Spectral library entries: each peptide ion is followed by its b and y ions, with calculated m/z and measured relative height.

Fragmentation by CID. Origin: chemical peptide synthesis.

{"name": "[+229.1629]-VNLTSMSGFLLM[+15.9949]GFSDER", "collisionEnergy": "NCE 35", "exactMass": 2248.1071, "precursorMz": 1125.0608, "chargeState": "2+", "productMz": [443.282,556.366,657.413,710.310,744.445,857.346,875.486,962.518,1019.539,1083.514,1166.608,1279.692,1374.636,1392.776,1945.960], "rel": [333,333,667,667,333,333,667,667,667,1000,667,1000,333,667,667], "ion": ["b2","b3","b4","y6","b5","y7","b6","b7","b8","y9","b9","b10","y12","b11","b16"]}

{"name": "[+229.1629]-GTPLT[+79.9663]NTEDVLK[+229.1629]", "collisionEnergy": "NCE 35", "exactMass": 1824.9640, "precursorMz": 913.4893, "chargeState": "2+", "productMz": [287.192,376.276,388.239,467.276,485.292,489.360,524.298,588.428,598.376,614.805,671.347,703.455,719.873,770.397,779.390,832.498,893.433,933.545,994.481,1047.588,1123.523,1228.602,1238.550,1337.619,1341.686,1438.739,1450.703], "rel": [80,1000,230,30,20,290,50,680,210,40,170,220,90,80,120,350,210,160,40,870,90,90,250,100,200,150,240], "ion": ["b1","y1","b2","y6++","b3","y2","y7++","y3","b4","y8++","y9++","y4","y10++","y11++","b5","y5","b6","y6","b7","y7","b8","y8","b9","b10","y9","y10","b11"]}

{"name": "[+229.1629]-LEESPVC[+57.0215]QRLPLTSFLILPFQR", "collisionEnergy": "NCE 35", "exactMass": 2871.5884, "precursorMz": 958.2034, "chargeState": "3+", "productMz": [303.178,343.254,443.779,472.297,547.299,560.829,601.339,611.353,660.383,664.845,667.895,688.371,716.422,721.387,769.914,772.964,773.467,785.424,826.456,851.014,876.979,884.493,886.551,915.043,920.495,994.030,995.059,1033.619,1044.523,1050.572,1093.119,1107.114,1120.651,1136.635,1163.656,1172.582,1201.157,1212.182,1221.699,1265.678,1285.716,1328.683,1334.783,1349.746,1431.836,1441.767,1538.820,1544.920,1651.904], "rel": [16,148,82,246,312,16,328,49,344,295,49,246,98,246,82,98,148,49,197,82,262,312,295,443,246,262,164,115,197,803,574,885,131,1000,902,82,672,66,295,328,66,82,33,459,475,82,33,213,16], "ion": ["y2","b1","y7++","b2","y4","y9++","b3","y10++","y5","b9++","y11++","b4","y12++","b10++","b11++","y13++","y6","b5","b12++","y14++","b13++","b6","y7","y15++","b14++","b15++","y16++","y8","b7","b16++","y18++","b17++","y9","y19++","b18++","b8","y20++","b19++","y10","y21++","b20++","b9","y11","b21++","y12","b10","b11","y13","b12"]}

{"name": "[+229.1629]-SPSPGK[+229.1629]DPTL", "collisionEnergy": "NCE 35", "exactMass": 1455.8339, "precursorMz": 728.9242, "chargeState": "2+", "productMz": [317.202,330.202,478.784,501.287,506.813,564.327,570.827,663.377,956.561,1127.646,1140.646], "rel": [60,10,30,30,20,1000,30,50,40,20,80], "ion": ["b1","y3","y7++","b3","b6++","b7++","y9++","b9++","y7","b7","y9"]}

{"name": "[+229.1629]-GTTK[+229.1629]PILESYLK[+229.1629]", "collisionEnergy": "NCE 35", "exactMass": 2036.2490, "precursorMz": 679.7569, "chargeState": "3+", "productMz": [287.192,376.276,388.239,423.776,472.302,489.360,528.845,585.387,596.363,649.908,652.423,693.424,739.455,774.992,825.516,831.498,846.545,868.498,876.040,981.582,1056.682,1094.666,1169.766,1191.719,1298.808,1385.840,1548.977], "rel": [20,250,40,410,30,290,490,580,20,1000,190,320,490,400,100,240,70,330,70,210,20,20,20,200,20,10,10], "ion": ["b1","y1","b2","b4++","b5++","y2","b6++","b7++","y8++","b8++","y3","b9++","y4","y9++","y10++","b11++","b4","y5","y11++","y6","b6","y7","b7","y8","b8","b9","y9"]}